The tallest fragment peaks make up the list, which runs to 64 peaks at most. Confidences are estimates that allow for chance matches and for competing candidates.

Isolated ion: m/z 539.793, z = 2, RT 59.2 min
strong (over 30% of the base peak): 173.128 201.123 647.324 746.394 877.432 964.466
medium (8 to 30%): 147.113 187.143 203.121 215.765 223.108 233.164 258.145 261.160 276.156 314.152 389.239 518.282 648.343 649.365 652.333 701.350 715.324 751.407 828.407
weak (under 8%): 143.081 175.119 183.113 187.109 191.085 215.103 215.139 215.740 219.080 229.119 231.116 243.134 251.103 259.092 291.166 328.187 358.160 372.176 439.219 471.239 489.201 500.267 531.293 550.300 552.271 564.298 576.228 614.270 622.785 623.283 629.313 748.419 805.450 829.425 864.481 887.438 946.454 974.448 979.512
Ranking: {"VDLVTMATTK": "90%"}
Bonds covered: 5 of 9
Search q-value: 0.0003
Measured neutral mass: 1077.571 Da
Assignments: y1 = 147.113, y6 = 652.333, y7 = 751.407, y8 = 864.481, y9 = 979.512, b2 = 215.103, b3 = 328.187, a2 = 187.109
Another precursor seems to contribute: ISMVEELEK, 2+, precursor 539.28. Ions: b2 = 201.123, y2 = 276.156, y3 = 389.239, y4 = 518.282, y5 = 647.324, y6 = 746.394, y7 = 877.432, y8 = 964.466

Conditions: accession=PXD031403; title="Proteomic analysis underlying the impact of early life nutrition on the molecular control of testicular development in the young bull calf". The analysed material came from Bos taurus. Sample details: material: testes parenchyma. Proteolysis: trypsin. MS instrument: Q Exactive | fragmentation: HCD.